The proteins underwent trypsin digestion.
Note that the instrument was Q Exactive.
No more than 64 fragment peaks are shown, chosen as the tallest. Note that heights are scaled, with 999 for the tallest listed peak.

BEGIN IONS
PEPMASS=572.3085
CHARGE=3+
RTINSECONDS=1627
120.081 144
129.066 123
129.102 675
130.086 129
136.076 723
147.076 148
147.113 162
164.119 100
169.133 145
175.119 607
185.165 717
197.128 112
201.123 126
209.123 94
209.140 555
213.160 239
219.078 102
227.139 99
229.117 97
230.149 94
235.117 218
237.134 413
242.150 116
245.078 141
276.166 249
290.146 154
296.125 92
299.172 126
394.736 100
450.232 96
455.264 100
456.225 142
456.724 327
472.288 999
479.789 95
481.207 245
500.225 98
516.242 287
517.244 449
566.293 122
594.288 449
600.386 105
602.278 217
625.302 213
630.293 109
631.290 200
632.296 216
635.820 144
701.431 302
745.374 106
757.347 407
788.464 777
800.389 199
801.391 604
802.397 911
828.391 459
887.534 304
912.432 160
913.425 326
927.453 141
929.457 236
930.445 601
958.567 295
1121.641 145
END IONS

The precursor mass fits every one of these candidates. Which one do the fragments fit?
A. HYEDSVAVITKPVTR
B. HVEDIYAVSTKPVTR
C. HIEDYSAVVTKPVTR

Result: B, HVEDIYAVSTKPVTR.

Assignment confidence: very strong
Identified fragments: 175.119 (y1+) | 276.166 (y2+) | 472.288 (y4+) | 600.386 (y5+) | 701.431 (y6+) | 788.464 (y7+) | 394.736 (y7++) | 887.534 (y8+) | 958.567 (y9+) | 479.789 (y9++) | 1121.641 (y10+) | 237.134 (b2+) | 481.207 (b4+) | 594.288 (b5+) | 757.347 (b6+) | 828.391 (b7+) | 927.453 (b8+) | 455.264 (y4-NH3+) | 209.140 (a2+) | 566.293 (a5+) | 800.389 (a7+) | 169.133 (internal PV-CO) | 197.128 (internal PV) | 201.123 (internal VT) | 229.117 (internal VE) | 230.149 (internal TK) | 245.078 (internal ED) | 136.076 (imm(Y))